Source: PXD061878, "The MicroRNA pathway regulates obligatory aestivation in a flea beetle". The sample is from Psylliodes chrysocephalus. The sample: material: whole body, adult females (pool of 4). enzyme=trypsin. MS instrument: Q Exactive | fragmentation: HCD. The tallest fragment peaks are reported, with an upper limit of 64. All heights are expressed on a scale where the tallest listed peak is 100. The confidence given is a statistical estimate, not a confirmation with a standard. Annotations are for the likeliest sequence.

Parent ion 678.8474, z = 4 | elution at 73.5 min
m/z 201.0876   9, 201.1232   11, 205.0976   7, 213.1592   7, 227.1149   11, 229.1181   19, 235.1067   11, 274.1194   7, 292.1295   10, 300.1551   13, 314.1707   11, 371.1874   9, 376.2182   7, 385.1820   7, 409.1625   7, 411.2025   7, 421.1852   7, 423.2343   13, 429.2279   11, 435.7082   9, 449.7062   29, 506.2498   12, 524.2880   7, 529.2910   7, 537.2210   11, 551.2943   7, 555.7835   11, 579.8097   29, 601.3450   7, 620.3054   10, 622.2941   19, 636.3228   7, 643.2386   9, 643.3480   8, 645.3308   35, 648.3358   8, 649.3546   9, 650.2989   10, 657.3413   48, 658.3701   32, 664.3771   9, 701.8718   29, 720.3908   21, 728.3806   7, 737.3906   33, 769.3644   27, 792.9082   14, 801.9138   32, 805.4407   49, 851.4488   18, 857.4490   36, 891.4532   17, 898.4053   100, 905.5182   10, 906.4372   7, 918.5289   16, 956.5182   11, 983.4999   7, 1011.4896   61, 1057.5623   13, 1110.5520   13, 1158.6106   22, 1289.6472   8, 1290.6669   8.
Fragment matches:
m/z 376.2182: y3 +TQK
m/z 649.3546: y6 +TTA
m/z 720.3908: y7 +A
m/z 857.4490: y8 +H
m/z 429.2279: y8++
m/z 956.5182: y9 +V
m/z 1057.5623: y10 +T
m/z 529.2910: y10++
m/z 1158.6106: y11 +T
m/z 579.8097: y11++
m/z 1289.6472: y12 +M
m/z 645.3308: y12++
m/z 701.8718: y13++ +L
m/z 737.3906: y14++ +A
m/z 801.9138: y15++ +E
m/z 851.4488: y16++ +V
m/z 622.2941: b5
m/z 769.3644: b6 +F
m/z 385.1820: b6++
m/z 898.4053: b7 +E
m/z 449.7062: b7++
m/z 1011.4896: b8 +I
m/z 506.2498: b8++
m/z 1110.5520: b9 +V
m/z 555.7835: b9++
m/z 620.3054: b10++ +E
m/z 636.3228: y12-H2O++
m/z 728.3806: y14-H2O++
m/z 792.9082: y15-H2O++
m/z 983.4999: a8
m/z 201.0876: int(EA)
m/z 201.1232: int(TV)
m/z 213.1592: int(IV)
m/z 229.1181: int(VE)
m/z 300.1551: int(VEA)
m/z 314.1707: int(EAL)
m/z 411.2025: int(HATT)
Putative peptide: VVH[Carbamidomethyl]DNFEIVEALMTTVHATTATQK, 35%; or [Carbamidomethyl]-VVHDNFEIVEALMTTVHATTATQK, 20%
Same sequence; the site is what is uncertain.